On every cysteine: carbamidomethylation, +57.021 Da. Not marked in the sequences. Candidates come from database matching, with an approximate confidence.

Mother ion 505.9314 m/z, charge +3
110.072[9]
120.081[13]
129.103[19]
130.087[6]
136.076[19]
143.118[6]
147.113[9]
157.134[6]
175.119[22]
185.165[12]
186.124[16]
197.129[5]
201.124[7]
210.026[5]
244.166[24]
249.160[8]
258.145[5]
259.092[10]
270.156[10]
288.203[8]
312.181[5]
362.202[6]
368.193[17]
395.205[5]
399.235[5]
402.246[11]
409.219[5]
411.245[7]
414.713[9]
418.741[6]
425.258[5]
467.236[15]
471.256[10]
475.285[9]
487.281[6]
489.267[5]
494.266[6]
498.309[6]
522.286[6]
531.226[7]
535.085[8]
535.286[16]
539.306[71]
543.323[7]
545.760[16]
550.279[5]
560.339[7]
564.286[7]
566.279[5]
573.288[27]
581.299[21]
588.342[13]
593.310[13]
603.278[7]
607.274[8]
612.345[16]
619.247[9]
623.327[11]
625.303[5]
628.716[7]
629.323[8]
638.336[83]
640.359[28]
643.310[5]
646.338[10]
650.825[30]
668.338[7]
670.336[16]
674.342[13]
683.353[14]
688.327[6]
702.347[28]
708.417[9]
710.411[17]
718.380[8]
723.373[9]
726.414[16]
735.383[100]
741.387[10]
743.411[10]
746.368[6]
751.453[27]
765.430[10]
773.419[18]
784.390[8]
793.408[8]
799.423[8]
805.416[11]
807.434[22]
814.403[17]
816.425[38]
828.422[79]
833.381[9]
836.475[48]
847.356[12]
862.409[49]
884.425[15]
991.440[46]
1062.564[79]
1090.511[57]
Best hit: NVVIVEKDEDMPK
P(correct): 0.90
Mods: none; Monoisotopic mass: 1514.7650 Da; Error: +4.8 ppm; Matched intensity: 12%; Backbone bonds with an ion: 4 of 12; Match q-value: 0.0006; Species: Toxoplasma gondii; Order not shown by the fragments: N1-I4, E6-M11
Assignments: 129.103 -> y1-H2O; 130.087 -> y1-NH3; 147.113 -> y1; 186.124 -> a2; 244.166 -> y2; 545.760 -> y9^2; 991.440 -> y8; 1090.511 -> y9

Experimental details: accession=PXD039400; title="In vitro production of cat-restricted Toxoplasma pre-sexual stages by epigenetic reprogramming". The study covers Homo sapiens and Toxoplasma gondii RH. Experimental condition: strain: RH AP2XII-1 mAID / AP2XI-2 mAID; material: infected human foreskin fibroblast cells; genotype: AP2XII-1 and AP2XI-2 conditional double knockdown (auxin-inducible degron); treatment: indole-3-acetic acid (AP2 depletion); time: 48 h; medium: DMEM with 10% fetal bovine serum. Digestion protease: trypsin. Instrument for these spectra: Q Exactive HF.